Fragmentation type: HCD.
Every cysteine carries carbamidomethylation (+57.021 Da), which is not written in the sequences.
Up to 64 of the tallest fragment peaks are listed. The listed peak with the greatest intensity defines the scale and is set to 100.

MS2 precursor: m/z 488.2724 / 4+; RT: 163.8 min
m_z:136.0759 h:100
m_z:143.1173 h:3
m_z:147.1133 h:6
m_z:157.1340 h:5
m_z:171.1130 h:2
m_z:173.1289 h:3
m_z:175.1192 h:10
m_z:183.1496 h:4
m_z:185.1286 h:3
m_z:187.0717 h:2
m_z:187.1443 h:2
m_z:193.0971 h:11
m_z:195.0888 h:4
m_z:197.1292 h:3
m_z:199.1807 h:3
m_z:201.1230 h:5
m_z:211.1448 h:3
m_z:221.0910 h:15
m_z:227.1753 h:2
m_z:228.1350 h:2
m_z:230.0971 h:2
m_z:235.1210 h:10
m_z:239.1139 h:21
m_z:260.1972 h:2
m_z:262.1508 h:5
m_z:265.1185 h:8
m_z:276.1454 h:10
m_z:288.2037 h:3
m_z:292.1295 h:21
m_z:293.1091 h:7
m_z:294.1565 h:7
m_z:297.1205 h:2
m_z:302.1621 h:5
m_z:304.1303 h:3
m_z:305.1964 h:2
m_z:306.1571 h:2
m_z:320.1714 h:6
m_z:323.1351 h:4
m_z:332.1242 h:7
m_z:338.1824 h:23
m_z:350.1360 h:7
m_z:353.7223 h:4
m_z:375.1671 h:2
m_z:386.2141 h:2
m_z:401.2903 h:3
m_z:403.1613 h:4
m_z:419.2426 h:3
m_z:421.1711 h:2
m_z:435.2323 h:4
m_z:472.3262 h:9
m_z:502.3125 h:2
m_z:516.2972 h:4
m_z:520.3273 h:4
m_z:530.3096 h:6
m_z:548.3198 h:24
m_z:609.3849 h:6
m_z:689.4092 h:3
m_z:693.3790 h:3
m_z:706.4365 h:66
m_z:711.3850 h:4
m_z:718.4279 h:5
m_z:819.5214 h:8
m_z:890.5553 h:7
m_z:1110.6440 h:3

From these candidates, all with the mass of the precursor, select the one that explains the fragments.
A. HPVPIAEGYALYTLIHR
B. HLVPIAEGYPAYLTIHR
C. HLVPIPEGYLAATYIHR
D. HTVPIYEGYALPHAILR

Answer D: HTVPIYEGYALPHAILR.

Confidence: high
Fragment ions: 136.0759 Y immonium | 157.1340 internal AL-CO | 173.1289 internal TV-CO | 175.1192 y1 | 183.1496 internal PI-CO | 185.1286 internal AL | 187.0717 internal EG | 193.0971 internal GY-CO | 197.1292 internal VP | 199.1807 internal IL-CO | 201.1230 internal TV | 211.1448 internal PI | 221.0910 internal GY | 227.1753 internal IL | 235.1210 internal PH | 239.1139 b2 | 288.2037 y2 | 292.1295 internal GYA | 305.1964 y5^2 | 306.1571 internal PHA | 320.1714 b3-H2O | 332.1242 internal YEG-H2O | 338.1824 b3 | 350.1360 internal YEG | 353.7223 y6^2 | 401.2903 y3 | 419.2426 internal ALPH | 421.1711 internal EGYA | 435.2323 b4 | 472.3262 y4 | 520.3273 a5 | 530.3096 b5-H2O | 548.3198 b5 | 609.3849 y5 | 689.4092 y6-NH3 | 693.3790 b6-H2O | 706.4365 y6 | 711.3850 b6 | 819.5214 y7 | 890.5553 y8 | 1110.6440 y10